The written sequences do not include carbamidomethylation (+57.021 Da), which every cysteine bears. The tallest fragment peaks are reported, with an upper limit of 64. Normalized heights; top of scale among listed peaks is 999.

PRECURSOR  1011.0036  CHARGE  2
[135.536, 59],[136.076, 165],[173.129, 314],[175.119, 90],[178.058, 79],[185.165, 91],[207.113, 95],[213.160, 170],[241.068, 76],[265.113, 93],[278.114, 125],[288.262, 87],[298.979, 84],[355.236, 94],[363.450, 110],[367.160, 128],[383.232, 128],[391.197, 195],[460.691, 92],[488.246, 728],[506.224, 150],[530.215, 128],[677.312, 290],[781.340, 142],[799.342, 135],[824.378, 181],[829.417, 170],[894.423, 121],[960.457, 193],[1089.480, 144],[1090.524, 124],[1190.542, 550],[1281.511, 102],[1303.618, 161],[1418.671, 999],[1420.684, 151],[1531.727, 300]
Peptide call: VLYNLDITEMNNLPSER (confidence 0.99)
Formula: C87H141N23O30S
Precursor mass error: -0.4 ppm
Bonds covered: 12 of 16
From protein: WD repeat-containing protein 75 (LOC113498556, A0A7E5W192)
Protein's organism: Trichoplusia ni
Order not shown by the fragments: V1-L2, Y3-N4, S15-E16
Annotation:
[135.536, 59] <?>,[136.076, 165] <Y immonium>,[173.129, 314] <?>,[175.119, 90] <y1>,[178.058, 79] <?>,[185.165, 91] <a2>,[207.113, 95] <?>,[213.160, 170] <b2>,[241.068, 76] <?>,[265.113, 93] <?>,[278.114, 125] <int YN>,[288.262, 87] <?>,[298.979, 84] <?>,[355.236, 94] <?>,[363.450, 110] <?>,[367.160, 128] <?>,[383.232, 128] <?>,[391.197, 195] <y3>,[460.691, 92] <?>,[488.246, 728] <y4>,[506.224, 150] <int YNLD>,[530.215, 128] <?>,[677.312, 290] <?>,[781.340, 142] <?>,[799.342, 135] <?>,[824.378, 181] <?>,[829.417, 170] <y7>,[894.423, 121] <?>,[960.457, 193] <y8>,[1089.480, 144] <y9>,[1090.524, 124] <?>,[1190.542, 550] <y10>,[1281.511, 102] <?>,[1303.618, 161] <y11>,[1418.671, 999] <y12>,[1420.684, 151] <b12>,[1531.727, 300] <y13>

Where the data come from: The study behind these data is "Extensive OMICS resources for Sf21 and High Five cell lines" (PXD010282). The study's record names Spodoptera frugiperda and Trichoplusia ni. Experimental condition: strain: High Five; material: cells; extract: tryptic peptides, high pH reversed-phase prefractionated; method: MaxQuant Andromeda peak list, HCD FTMS. Proteolysis: trypsin. Where isotope peaks gave a fragment's charge, it was converted to its singly charged m/z.